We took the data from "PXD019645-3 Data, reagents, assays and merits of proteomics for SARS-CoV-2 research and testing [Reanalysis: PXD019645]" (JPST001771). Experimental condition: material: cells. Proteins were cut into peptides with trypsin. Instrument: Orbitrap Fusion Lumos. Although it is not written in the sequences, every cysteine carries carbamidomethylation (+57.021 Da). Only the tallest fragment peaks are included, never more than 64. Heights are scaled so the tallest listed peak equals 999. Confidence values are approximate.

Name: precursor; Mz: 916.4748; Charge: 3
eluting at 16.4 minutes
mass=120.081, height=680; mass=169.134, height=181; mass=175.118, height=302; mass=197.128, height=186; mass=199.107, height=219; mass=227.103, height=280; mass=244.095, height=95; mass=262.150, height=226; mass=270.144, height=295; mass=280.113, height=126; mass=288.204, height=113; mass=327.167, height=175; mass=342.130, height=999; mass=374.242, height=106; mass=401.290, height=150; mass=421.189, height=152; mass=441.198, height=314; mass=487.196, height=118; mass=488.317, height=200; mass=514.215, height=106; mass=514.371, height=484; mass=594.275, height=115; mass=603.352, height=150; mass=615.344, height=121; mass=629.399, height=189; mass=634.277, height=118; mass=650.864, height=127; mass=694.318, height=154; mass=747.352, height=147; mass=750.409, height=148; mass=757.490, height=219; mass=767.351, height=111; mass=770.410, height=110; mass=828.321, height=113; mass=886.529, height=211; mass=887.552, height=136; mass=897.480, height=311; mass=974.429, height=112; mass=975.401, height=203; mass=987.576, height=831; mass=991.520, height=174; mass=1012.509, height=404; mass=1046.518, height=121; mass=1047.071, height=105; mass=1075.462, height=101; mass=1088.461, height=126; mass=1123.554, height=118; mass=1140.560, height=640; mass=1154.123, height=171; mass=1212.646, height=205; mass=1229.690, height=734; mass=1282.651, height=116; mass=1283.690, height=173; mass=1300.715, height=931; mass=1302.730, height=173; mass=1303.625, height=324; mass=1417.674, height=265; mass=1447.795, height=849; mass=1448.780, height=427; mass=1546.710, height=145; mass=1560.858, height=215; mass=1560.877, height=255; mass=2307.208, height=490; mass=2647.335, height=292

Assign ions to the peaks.
y1+ +R	175.118
y2+ +L	288.204
y3+ +I	401.290
y4+ +I	514.371
y5+ +D	629.399
y6+ +K	757.490
y7+ +E	886.529
y8+ +T	987.576
y10+ +NQ	1229.690
y10++	615.344
y11+ +A	1300.715
y11++	650.864
y12+ +F	1447.795
y13+ +L	1560.877
y19+	2307.208
y19++	1154.123
b2+ +VP	197.128
b4+ +ED	441.198
b7+ +PTQ	767.351
y10-NH3+	1212.646
y11-NH3+	1283.690
a2+	169.134
PT internal	199.107
PE internal	227.103
PTQ internal	327.167
PED internal	342.130
FLL internal	374.242
CFL internal	421.189
PTQC internal	487.196
PTQCFL internal	747.352
immonium F	120.081

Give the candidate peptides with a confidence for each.
VPEDPTQCFLLFANQTEKDIILR 99%